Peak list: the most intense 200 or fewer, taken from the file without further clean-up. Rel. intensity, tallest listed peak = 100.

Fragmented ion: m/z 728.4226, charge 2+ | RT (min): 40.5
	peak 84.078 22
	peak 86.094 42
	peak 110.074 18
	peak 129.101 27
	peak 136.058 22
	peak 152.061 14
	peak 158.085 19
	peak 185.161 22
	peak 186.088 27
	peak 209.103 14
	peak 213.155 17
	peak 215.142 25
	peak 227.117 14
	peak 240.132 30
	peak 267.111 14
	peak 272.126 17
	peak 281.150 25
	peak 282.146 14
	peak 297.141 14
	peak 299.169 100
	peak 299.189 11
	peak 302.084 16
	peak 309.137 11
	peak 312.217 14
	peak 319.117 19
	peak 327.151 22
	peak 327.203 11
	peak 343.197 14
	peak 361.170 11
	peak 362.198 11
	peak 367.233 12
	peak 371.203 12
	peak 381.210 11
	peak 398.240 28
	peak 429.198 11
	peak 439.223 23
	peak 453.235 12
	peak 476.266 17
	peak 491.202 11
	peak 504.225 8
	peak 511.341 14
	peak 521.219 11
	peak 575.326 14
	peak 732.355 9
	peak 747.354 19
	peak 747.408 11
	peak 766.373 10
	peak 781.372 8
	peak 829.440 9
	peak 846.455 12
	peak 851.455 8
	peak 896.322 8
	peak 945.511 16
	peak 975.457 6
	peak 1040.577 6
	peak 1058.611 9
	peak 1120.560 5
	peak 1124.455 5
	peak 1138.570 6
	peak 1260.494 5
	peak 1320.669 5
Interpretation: NAIVLVVGDVNSQK
Estimated confidence: secure, 99%
Mods: none; Formula: C63H110N18O21; Monoisotopic mass: 1454.8093 Da; Error: +14.7 ppm; Intensity explained: 43%; Protein match: Zinc protease PqqE (pqqE, O25656); Organism: Helicobacter pylori; Residues whose order the peaks leave open: N1-A2, G8-D9, S12-K14
Identified fragments: 86.094 -> Imm-L/I | 129.101 -> y1-H2O+ | 186.088 -> b2+ | 272.126 -> internal VGD | 281.150 -> b3-H2O+ | 282.146 -> b3-NH3+ | 299.169 -> b3+ | 362.198 -> y3+ | 381.210 -> b4-NH3+ | 398.240 -> b4+ | 476.266 -> y4+ | 511.341 -> b5+ | 575.326 -> y5+ | 747.354 -> y7+ | 829.440 -> y8-NH3+ | 846.455 -> y8+ | 945.511 -> y9+ | 1040.577 -> y10-H2O+ | 1058.611 -> y10+

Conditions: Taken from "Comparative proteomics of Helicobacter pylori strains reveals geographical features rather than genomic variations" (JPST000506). Conditions of this sample: organism: Helicobacter pylori. Peptides were produced with trypsin as the protease.